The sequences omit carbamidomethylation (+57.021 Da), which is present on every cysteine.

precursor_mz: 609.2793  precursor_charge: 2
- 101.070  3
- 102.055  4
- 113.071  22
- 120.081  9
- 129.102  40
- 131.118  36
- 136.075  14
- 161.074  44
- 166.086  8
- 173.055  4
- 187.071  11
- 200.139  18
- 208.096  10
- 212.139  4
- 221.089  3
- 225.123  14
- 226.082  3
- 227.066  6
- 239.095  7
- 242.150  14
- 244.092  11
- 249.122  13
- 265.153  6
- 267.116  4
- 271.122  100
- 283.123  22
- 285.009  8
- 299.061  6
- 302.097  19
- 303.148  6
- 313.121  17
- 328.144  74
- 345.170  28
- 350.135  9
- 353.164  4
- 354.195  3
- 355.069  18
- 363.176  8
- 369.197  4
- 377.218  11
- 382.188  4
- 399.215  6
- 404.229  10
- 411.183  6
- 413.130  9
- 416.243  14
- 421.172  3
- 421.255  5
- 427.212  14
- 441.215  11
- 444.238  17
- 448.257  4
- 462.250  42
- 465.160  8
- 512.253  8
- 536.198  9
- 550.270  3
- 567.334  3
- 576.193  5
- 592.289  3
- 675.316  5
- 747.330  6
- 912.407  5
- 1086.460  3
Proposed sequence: IQDGEYAKM[Oxidation]F, highly likely
Mods: oxidation on M9 | Molecular formula: C54H80N12O18S | Mass error: +0.5 ppm | Intensity explained: 17% | Bonds covered: 6 of 9 | Protein match: Ketol-acid reductoisomerase (NADP(+)) (ilvC, Q9HVA2) | Protein positions: 281-290 | Observed mass: 1216.544 Da
Assignments:
101.07,immonium Q
102.06,immonium E
120.08,immonium F
136.08,immonium Y
166.09,y1
225.12,b2-17
242.15,b2
249.12,y2-64
313.12,y2
377.22,y3-64
441.22,y3
448.26,y4-64
512.25,y4
675.32,y5
912.41,y8-64
1086.46,y9-18

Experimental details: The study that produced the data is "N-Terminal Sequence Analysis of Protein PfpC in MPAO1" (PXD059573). Material from Pseudomonas aeruginosa PAO1 was analysed. The enzyme used for digestion was chymotrypsin. MS/MS acquired on Q Exactive HF.